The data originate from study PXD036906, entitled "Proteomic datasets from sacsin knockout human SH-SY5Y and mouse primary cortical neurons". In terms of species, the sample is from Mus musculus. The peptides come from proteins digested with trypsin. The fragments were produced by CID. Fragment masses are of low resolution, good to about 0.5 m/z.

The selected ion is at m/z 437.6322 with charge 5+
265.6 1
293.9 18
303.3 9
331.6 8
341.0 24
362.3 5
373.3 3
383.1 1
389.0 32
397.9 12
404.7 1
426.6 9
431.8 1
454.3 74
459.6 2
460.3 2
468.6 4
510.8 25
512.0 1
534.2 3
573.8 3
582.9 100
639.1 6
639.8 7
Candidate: (tmt)-REAHAILPMQFHSFDR (very strong, 99%)
Modified residues: a TMT 6/10/11-plex tag on the N-terminus
Molecular formula: C95[13C]4H151N28[15N]O25S
Precursor error: -0.7 ppm
Intensity explained: 84%
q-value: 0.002
Source protein: Neurobeachin (Nbea, Q9EPN1)
Protein positions: 1764-1779
Species: Mus musculus
Observed mass: 2183.125 Da
Order not fixed by the main ion series: R1-A3, M9-F11, H12-R16
Fragment ions:
265.6 1 unknown
293.9 18 b3^2+
303.3 9 unknown
331.6 8 y5^2+
341.0 24 unknown
362.3 5 b4^2+
373.3 3 unknown
383.1 1 unknown
389.0 32 y9^3+
397.9 12 b5^2+
404.7 1 unknown
426.6 9 y10^3+
431.8 1 unknown
454.3 74 b6^2+
459.6 2 unknown
460.3 2 unknown
468.6 4 unknown
510.8 25 b7^2+
512.0 1 unknown
534.2 3 y8^2+
573.8 3 y9-H2O^2+
582.9 100 y9^2+
639.1 6 unknown
639.8 7 y10^2+